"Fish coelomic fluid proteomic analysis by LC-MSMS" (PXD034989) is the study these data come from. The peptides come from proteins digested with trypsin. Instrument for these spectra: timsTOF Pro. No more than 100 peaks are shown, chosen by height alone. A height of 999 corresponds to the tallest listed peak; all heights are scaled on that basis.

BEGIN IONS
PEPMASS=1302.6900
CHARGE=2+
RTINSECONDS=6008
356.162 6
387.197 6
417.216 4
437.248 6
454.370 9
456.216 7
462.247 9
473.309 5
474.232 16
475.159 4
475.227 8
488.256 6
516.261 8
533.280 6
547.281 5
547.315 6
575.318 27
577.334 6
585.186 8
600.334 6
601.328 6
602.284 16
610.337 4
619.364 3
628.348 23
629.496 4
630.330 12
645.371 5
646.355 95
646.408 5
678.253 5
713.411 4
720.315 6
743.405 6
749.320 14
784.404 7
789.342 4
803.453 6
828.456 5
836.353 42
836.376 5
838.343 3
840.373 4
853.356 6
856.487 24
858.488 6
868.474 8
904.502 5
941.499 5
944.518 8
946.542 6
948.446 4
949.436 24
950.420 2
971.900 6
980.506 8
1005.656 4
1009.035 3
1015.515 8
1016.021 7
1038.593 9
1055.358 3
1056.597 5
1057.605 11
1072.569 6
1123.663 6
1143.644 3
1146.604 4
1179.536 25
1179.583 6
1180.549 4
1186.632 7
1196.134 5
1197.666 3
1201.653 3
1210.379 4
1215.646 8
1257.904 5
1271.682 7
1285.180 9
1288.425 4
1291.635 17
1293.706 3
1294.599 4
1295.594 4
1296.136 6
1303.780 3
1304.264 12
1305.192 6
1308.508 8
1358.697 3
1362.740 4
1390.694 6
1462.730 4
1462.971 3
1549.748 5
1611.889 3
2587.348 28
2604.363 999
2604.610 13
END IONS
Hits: {"TNVFLAPISISAVLTQLSM(ox)GASPDR": "probable, 90%"}
Modifications: oxidation on M19; Monoisotopic mass: 2603.3629 Da; Mass error: +1.0 ppm; Intensity explained: 74%; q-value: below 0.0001
Ion assignments: 387.197 -> y3 | 474.232 -> y4 | 602.284 -> y6 | 749.320 -> y7 | 836.353 -> y8 | 949.436 -> y9 | 1291.635 -> y12 | 1390.694 -> y13 | 1015.515 -> y20++ | 575.318 -> b5 | 646.355 -> b6 | 743.405 -> b7 | 856.487 -> b8 | 1056.597 -> b10 | 1143.644 -> b11 | 456.216 -> y4-H2O | 1186.632 -> y23-NH3++ | 628.348 -> b6-H2O | 1038.593 -> b10-H2O | 1197.666 -> b12-NH3 | 2604.363 -> parent | 1016.021 -> y20++ isotope